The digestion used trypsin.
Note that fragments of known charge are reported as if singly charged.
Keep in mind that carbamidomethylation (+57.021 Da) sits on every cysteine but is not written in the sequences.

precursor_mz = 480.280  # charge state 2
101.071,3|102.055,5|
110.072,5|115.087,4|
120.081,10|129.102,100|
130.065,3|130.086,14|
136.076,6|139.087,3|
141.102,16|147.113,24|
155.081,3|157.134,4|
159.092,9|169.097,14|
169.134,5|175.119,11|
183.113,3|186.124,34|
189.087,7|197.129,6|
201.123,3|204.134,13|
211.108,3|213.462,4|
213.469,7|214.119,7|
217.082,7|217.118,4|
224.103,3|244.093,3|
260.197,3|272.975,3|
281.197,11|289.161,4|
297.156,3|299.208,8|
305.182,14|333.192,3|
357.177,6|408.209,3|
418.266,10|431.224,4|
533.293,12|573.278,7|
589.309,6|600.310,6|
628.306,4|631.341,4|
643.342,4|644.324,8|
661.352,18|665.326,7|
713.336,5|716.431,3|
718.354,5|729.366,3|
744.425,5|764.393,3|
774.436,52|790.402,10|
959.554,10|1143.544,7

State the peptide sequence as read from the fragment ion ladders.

The precursor, m/z 480.280 with charge state 2+, has neutral mass 958.545 Da.

From a start of water plus a proton (19.018), the y ions read from the C-terminal end:
y1 147.113: +128.095 = K
y2 204.134: +57.021 = G
y3 305.182: +101.048 = T
y4 418.266: +113.084 = L/I
y5 533.293: +115.027 = D
y6 661.352: +128.059 = Q
y7 774.436: +113.084 = L/I
Step from the last y ion to MH+: 185.12 = tentatively G + K, order unknown

b series, read from the N-terminus, starting from a proton (1.007):
b2 186.124: +185.117 = tentatively G + K, order unknown
b3 299.208: +113.084 = L/I

That gives <gap 185.117>LQDLTGK; these steps do not settle the rest. Leu and Ile weigh the same, so both are written L.

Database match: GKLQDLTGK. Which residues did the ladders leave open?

185.117: GK, 185.116 by calculation
The peptide's calculated mass is 958.545 Da.

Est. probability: 0.99
Fragment matches: 129.102 -> y1-18 | 774.436 -> y7 | 186.124 -> b2 | 147.113 -> y1 | 661.352 -> y6 | 130.086 -> y1-17 | 169.097 -> b2-17 | 305.182 -> y3 | 204.134 -> y2 | 533.293 -> y5 | 281.197 -> b3-18 | 959.554 -> precursor | 418.266 -> y4 | 644.324 -> y6-17 | 299.208 -> b3 | 357.177 -> internal LQD | 643.342 -> y6-18 | 101.071 -> Q immonium | 201.123 -> y4-17(2+) | 244.093 -> internal QD